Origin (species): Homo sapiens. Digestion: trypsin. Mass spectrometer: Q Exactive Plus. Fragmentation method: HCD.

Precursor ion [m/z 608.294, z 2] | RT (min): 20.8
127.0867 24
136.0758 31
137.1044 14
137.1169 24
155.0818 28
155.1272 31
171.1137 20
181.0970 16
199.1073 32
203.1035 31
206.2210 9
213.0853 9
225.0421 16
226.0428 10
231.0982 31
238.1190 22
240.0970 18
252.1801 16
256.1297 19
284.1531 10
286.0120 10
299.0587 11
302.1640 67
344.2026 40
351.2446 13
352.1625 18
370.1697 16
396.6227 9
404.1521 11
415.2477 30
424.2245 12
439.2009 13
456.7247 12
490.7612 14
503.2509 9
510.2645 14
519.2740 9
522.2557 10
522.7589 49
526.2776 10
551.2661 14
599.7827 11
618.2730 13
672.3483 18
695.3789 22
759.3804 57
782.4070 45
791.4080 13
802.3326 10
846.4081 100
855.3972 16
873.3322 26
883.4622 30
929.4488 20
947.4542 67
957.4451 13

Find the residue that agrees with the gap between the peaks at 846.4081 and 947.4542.
A residue mass of 101.0477, that of threonine (T), matches the observed gap of 101.0461.

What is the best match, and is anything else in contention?
GGGPTSSEQIM(+15.99)K(+8.01) (0.99)

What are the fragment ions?
127.0867 -> internal GP-28, 137.1169 -> y1-18, 155.0818 -> internal GP, 155.1272 -> y1, 171.1137 -> internal PT-28, 181.0970 -> internal PT-18, 199.1073 -> internal PT, 238.1190 -> internal GPT-18, 256.1297 -> internal GPT, 284.1531 -> y2-18, 302.1640 -> y2, 352.1625 -> b5-18, 370.1697 -> b5, 415.2477 -> y3, 439.2009 -> b6-18, 490.7612 -> y9-64^2, 519.2740 -> y10-64^2, 522.7589 -> y9^2, 526.2776 -> y4-17, 551.2661 -> y10^2, 599.7827 -> precursor-17^2, 672.3483 -> y5, 695.3789 -> y6-64, 759.3804 -> y6, 846.4081 -> y7, 883.4622 -> y8-64, 929.4488 -> y8-18, 947.4542 -> y8

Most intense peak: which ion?
That peak, m/z 846.4081, is y7: the last 7 residues (SSEQIMK), charge 1+.

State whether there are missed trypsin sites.
Zero.

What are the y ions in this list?
y1, y2, y3, y5, y6, y7, y8, y9 and y10.

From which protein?
Apoptosis regulator BAX (BAX, Q07812), residues 10 to 21.